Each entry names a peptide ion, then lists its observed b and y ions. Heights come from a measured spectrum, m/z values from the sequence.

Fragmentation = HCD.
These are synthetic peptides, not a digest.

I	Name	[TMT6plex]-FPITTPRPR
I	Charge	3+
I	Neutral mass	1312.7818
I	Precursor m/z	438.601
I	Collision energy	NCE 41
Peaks
(175.119,120) = y1
(263.166,70) = y4^2+
(272.172,180) = y2
(313.690,10) = y5^2+
(364.214,20) = y6^2+
(377.239,999) = b1
(420.756,20) = y7^2+
(469.283,180) = y8^2+
(474.291,80) = b2
(525.326,90) = y4
(587.375,140) = b3
(626.373,30) = y5
(688.423,40) = b4
(727.421,110) = y6
(840.505,40) = y7
(937.558,40) = y8

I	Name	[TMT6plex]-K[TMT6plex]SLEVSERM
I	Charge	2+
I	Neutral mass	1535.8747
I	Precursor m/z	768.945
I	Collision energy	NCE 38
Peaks
(150.058,50) = y1
(306.159,659) = y2
(435.202,90) = y3
(458.797,999) = b4^2+
(508.331,490) = b5^2+
(522.234,130) = y4
(551.847,480) = b6^2+
(587.428,460) = b1
(616.369,390) = b7^2+
(621.302,659) = y5
(674.460,170) = b2
(694.419,450) = b8^2+
(750.345,70) = y6
(787.544,150) = b3
(863.429,80) = y7
(916.587,529) = b4
(950.461,250) = y8
(1015.655,140) = b5
(1102.687,110) = b6
(1231.730,230) = b7

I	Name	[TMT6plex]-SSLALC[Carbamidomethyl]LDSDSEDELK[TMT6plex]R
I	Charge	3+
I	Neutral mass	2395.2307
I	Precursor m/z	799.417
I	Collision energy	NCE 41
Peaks
(175.119,400) = y1
(266.692,20) = y2^2+
(317.202,200) = b1
(323.234,90) = y3^2+
(387.755,330) = y4^2+
(404.234,390) = b2
(445.269,110) = y5^2+
(509.790,20) = y6^2+
(517.318,549) = b3
(532.377,40) = y2
(553.306,360) = y7^2+
(588.355,999) = b4
(610.820,20) = y8^2+
(645.461,70) = y3
(654.336,210) = y9^2+
(701.440,440) = b5
(711.849,20) = y10^2+
(768.391,30) = y11^2+
(774.503,170) = y4
(861.470,180) = b6
(889.530,60) = y5
(904.949,40) = y13^2+
(940.467,30) = y14^2+
(974.554,30) = b7
(997.009,10) = y15^2+
(1018.573,30) = y6
(1089.581,110) = b8
(1105.605,130) = y7
(1111.567,30) = b16^2+
(1176.613,10) = b9
(1220.632,40) = y8
(1291.640,50) = b10
(1307.664,90) = y9
(1378.672,10) = b11
(1422.691,70) = y10
(1535.775,40) = y11
(1622.742,10) = b13
(1695.806,30) = y12

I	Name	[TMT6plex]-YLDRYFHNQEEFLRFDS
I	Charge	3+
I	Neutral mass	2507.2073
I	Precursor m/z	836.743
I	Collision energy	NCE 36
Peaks
(221.077,151) = y2
(389.226,302) = b4^2+
(393.234,302) = b1
(506.318,170) = b2
(524.246,132) = y4
(544.292,151) = b6^2+
(612.822,453) = b7^2+
(621.345,981) = b3
(637.330,113) = y5
(669.843,377) = b8^2+
(733.873,283) = b9^2+
(784.399,528) = y6
(798.394,566) = b10^2+
(862.915,999) = b11^2+
(913.441,340) = y7
(936.449,471) = b12^2+
(944.442,415) = y14^2+
(992.991,226) = b13^2+
(1042.484,207) = y8
(1058.498,132) = y16^2+
(1170.543,132) = y9
(1284.585,377) = y10

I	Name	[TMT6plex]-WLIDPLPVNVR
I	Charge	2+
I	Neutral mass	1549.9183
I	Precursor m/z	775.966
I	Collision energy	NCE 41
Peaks
(175.119,130) = y1
(274.187,30) = y2
(416.250,290) = b1
(529.334,220) = b2
(584.352,80) = y5
(642.418,70) = b3
(697.436,10) = y6
(757.445,330) = b4
(794.488,999) = y7
(854.497,30) = b5
(909.515,20) = y8
(967.581,70) = b6
(1022.599,20) = y9
(1135.683,30) = y10

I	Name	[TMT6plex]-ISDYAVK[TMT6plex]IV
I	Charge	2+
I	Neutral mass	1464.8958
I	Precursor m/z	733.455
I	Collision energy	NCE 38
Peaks
(231.170,70) = y2
(343.254,559) = b1
(344.252,50) = y4^2+
(430.286,160) = b2
(545.313,999) = b3
(588.428,460) = y3
(618.374,949) = b7^2+
(674.916,440) = b8^2+
(687.497,240) = y4
(708.377,260) = b4
(758.534,190) = y5
(779.414,519) = b5
(878.482,350) = b6
(921.597,400) = y6
(1036.624,90) = y7
(1123.656,350) = y8

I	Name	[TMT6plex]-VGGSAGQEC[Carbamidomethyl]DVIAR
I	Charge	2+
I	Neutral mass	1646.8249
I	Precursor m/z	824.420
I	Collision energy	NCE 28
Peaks
(175.119,400) = y1
(246.156,40) = y2
(329.239,549) = b1
(359.240,80) = y3
(386.260,140) = b2
(443.282,60) = b3
(458.309,999) = y4
(530.314,190) = b4
(573.336,70) = y5
(601.351,200) = b5
(658.372,100) = b6
(733.366,200) = y6
(786.431,140) = b7
(862.409,50) = y7
(915.473,210) = b8
(1047.489,90) = y9
(1075.504,50) = b9
(1118.526,120) = y10
(1190.531,410) = b10
(1262.579,70) = y12
(1289.599,110) = b11
(1319.601,240) = y13

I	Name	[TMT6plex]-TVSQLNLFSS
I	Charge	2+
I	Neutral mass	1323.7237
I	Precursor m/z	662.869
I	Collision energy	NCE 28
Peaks
(193.082,189) = y2
(340.150,155) = y3
(430.286,111) = b2
(453.234,33) = y4
(517.318,78) = b3
(645.377,577) = b4
(758.461,400) = b5
(872.504,999) = b6
(985.588,822) = b7
(1132.656,155) = b8

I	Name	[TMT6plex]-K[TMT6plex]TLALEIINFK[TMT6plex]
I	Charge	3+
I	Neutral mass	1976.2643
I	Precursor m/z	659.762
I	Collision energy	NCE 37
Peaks
(294.218,10) = b1^2+
(344.742,40) = b2^2+
(376.276,190) = y1
(401.284,150) = b3^2+
(436.802,290) = b4^2+
(493.344,210) = b5^2+
(523.344,180) = y2
(557.865,999) = b6^2+
(587.428,20) = b1
(614.407,420) = b7^2+
(637.387,410) = y3
(645.405,10) = y9^2+
(670.950,90) = b8^2+
(727.971,70) = b9^2+
(750.471,240) = y4
(801.560,20) = b3
(863.555,90) = y5
(872.597,50) = b4
(985.681,40) = b5
(992.598,60) = y6
(1105.682,30) = y7
(1114.724,130) = b6
(1176.719,30) = y8
(1227.808,60) = b7
(1390.851,10) = y10

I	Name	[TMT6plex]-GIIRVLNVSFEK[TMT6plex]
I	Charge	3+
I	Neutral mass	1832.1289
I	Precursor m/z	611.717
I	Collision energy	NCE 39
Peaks
(253.163,170) = y2^2+
(287.192,170) = b1
(335.234,386) = b4^2+
(376.276,738) = y1
(384.768,45) = b5^2+
(400.276,636) = b2
(441.310,79) = b6^2+
(498.332,386) = b7^2+
(505.318,579) = y2
(513.360,409) = b3
(547.866,91) = b8^2+
(591.382,295) = b9^2+
(660.896,34) = y9^2+
(664.916,114) = b10^2+
(669.461,68) = b4
(717.438,57) = y10^2+
(729.438,216) = b11^2+
(739.419,999) = y4
(768.529,34) = b5
(773.980,45) = y11^2+
(881.613,57) = b6
(952.530,238) = y6
(995.656,148) = b7
(1065.614,148) = y7
(1094.725,45) = b8
(1164.683,136) = y8
(1181.757,91) = b9
(1320.784,68) = y9
(1328.825,34) = b10
(1457.868,68) = b11